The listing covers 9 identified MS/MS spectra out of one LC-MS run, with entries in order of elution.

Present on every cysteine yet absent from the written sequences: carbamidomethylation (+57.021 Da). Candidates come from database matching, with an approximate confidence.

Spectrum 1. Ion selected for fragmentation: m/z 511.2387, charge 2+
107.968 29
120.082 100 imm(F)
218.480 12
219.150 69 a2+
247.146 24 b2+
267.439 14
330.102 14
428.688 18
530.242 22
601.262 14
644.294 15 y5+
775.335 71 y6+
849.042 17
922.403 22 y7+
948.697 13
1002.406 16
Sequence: VFMNCQSK(+8.01) (high, 99%)
Mods: a heavy SILAC label on K8
Elemental formula: C36[13C]6H68N10[15N]2O13S2
Monoisotopic mass: 1020.4612 Da
Error: +1.6 ppm
Backbone bonds with an ion: 3 of 7
Neutral mass: 1020.463 Da

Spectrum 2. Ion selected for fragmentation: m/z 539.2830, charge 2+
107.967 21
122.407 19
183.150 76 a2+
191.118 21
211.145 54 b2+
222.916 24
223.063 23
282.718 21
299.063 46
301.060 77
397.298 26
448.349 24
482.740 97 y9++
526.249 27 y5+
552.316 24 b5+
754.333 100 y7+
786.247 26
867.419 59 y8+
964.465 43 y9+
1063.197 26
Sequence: IPLNNGAGCR(+6.02) (fairly high, 85%); alternatively something unlisted (very low, 15%)
Mods: a heavy SILAC label on R10
Elemental formula: C37[13C]6H74N16O14S
Monoisotopic mass: 1076.5492 Da
Error: +2.0 ppm
Backbone bonds with an ion: 4 of 9
Neutral mass: 1076.551 Da

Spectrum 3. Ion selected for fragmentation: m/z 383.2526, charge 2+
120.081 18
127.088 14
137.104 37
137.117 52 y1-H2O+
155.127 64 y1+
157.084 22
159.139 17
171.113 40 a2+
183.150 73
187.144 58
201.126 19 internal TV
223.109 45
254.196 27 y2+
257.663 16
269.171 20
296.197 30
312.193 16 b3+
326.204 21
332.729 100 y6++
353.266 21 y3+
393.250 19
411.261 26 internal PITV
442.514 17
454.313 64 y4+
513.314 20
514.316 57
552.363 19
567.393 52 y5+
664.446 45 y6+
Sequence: TPITVVK(+8.01) (high, 99%)
Mods: a heavy SILAC label on K7
Elemental formula: C29[13C]6H64N6[15N]2O10
Monoisotopic mass: 764.4887 Da
Error: +2.5 ppm
Backbone bonds with an ion: 6 of 6
Neutral mass: 764.491 Da

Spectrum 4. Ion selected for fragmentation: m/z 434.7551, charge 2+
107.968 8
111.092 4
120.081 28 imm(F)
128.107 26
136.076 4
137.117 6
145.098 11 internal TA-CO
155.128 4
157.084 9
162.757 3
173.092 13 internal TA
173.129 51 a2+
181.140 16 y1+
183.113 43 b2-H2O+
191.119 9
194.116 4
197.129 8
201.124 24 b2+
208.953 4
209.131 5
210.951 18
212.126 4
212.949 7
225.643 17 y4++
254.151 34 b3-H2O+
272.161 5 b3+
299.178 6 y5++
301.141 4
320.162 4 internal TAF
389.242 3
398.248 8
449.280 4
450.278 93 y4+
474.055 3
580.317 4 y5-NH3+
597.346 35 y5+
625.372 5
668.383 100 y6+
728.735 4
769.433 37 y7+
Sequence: VTAFPATR(+6.02) (high, 98%)
Mods: a heavy SILAC label on R8
Elemental formula: C33[13C]6H63N11O11
Monoisotopic mass: 867.4910 Da
Error: +5.4 ppm
Backbone bonds with an ion: 5 of 7
Neutral mass: 867.496 Da

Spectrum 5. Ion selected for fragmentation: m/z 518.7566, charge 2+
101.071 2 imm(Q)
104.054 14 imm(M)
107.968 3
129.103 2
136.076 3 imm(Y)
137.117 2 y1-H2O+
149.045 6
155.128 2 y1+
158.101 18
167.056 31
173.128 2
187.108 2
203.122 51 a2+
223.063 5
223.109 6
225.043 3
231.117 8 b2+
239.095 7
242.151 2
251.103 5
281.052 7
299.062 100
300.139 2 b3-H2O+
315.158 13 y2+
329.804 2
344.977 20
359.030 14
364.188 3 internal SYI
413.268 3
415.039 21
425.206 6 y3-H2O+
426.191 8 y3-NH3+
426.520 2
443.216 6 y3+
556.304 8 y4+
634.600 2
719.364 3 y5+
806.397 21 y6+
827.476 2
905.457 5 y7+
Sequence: MVSYIQCK(+8.01) (high, 99%)
Mods: a heavy SILAC label on K8
Elemental formula: C38[13C]6H73N9[15N]2O13S2
Monoisotopic mass: 1035.4973 Da
Error: +1.3 ppm
Backbone bonds with an ion: 7 of 7
Neutral mass: 1035.499 Da

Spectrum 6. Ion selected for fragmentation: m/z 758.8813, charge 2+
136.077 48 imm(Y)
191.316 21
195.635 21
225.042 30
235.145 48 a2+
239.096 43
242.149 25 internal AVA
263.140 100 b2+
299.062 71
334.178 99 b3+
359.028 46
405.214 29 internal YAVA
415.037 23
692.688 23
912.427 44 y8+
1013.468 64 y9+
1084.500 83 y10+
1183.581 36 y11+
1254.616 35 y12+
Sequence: VYAVATSTNTPCAR(+6.02) (fairly high, 90%)
Mods: a heavy SILAC label on R14
Elemental formula: C57[13C]6H103N19O22S
Monoisotopic mass: 1515.7447 Da
Error: +2.2 ppm
Backbone bonds with an ion: 5 of 13
Neutral mass: 1515.748 Da

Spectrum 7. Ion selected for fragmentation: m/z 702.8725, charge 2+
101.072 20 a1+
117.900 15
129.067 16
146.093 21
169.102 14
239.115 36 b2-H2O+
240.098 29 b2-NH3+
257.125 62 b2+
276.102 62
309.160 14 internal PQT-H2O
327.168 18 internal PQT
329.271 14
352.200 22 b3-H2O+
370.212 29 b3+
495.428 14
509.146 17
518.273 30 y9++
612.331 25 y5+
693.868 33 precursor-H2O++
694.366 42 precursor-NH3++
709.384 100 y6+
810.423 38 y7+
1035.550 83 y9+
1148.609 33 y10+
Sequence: QQLPQTPPSCLK(+8.01) (fairly high, 85%); alternatively something unlisted (very low, 15%)
Mods: a heavy SILAC label on K12
Elemental formula: C54[13C]6H101N15[15N]2O19S
Monoisotopic mass: 1403.7322 Da
Error: -1.3 ppm
Backbone bonds with an ion: 5 of 11
Neutral mass: 1403.730 Da

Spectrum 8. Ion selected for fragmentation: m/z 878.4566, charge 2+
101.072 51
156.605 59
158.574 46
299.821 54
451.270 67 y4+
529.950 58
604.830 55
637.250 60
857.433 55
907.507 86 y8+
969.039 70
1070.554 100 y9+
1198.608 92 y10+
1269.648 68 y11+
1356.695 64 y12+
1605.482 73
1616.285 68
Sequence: LSAQSAQYSQQLQAAR(+6.02) (fairly high, 90%)
Mods: a heavy SILAC label on R16
Elemental formula: C67[13C]6H120N24O26
Monoisotopic mass: 1754.9007 Da
Error: -1.2 ppm
Backbone bonds with an ion: 6 of 15
Neutral mass: 1754.899 Da

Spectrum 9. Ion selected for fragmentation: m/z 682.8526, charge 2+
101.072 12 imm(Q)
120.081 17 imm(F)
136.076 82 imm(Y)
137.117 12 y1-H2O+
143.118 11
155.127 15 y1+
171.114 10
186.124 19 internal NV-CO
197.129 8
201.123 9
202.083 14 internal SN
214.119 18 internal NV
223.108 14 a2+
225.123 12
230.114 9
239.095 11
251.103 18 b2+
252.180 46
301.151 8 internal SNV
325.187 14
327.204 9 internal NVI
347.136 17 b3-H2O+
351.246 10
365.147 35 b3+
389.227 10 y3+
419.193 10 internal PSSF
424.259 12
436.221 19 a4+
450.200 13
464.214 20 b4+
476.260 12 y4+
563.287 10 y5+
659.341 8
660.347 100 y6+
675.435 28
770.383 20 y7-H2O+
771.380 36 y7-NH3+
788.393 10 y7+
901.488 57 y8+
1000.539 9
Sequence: YSNVIQPSSFSK(+8.01) (high, 99%)
Mods: a heavy SILAC label on K12
Elemental formula: C55[13C]6H93N13[15N]2O20
Monoisotopic mass: 1363.6863 Da
Error: +3.2 ppm
Backbone bonds with an ion: 9 of 11
Neutral mass: 1363.691 Da

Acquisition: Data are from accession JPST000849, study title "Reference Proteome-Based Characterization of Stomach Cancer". Source organism: Homo sapiens. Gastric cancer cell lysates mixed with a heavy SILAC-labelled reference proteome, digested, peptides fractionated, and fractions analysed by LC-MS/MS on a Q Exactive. Experimental condition: strain: SNU-5; material: cells; health: stomach cancer; fraction: fraction 7. The proteins had been digested by trypsin. The instrument in this experiment was Q Exactive; ions were fragmented by HCD.